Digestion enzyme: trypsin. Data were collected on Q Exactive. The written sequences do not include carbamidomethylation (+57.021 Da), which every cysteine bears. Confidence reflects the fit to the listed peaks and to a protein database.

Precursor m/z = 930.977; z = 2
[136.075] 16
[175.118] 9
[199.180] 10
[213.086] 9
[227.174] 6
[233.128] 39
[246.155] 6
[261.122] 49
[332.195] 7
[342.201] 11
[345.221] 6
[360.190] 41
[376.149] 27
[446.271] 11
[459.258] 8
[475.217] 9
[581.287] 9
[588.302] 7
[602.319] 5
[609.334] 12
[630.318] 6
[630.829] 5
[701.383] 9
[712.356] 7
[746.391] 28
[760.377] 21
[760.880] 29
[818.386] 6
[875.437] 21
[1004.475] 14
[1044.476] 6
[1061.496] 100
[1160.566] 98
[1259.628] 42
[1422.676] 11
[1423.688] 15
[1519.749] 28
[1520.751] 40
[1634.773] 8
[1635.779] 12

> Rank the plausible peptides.
ILDPYVVGEEHYTVAR (confident)

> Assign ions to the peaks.
136.08,imm. Y
175.12,y1
199.18,a2
213.09,internal DP
227.17,b2
233.13,internal PY-CO
246.16,y2
261.12,internal PY
342.20,b3
345.22,y3
360.19,internal PYV
376.15,internal DPY
446.27,y4
459.26,internal PYVV
475.22,internal DPYV
602.32,b5
609.33,y5
630.32,y11 2+
701.38,b6
746.39,y6
760.38,y13 2+
760.88,y13 2+ 13C
875.44,y7
1004.48,y8
1044.48,y9-NH3
1061.50,y9
1160.57,y10
1259.63,y11
1519.75,y13
1520.75,y13 13C
1634.77,y14
1635.78,y14 13C

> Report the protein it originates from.
ATP synthase subunit beta (MEDL_31158, A0A8S3S6H1), residues 385 to 400 (shared; other genes: 1).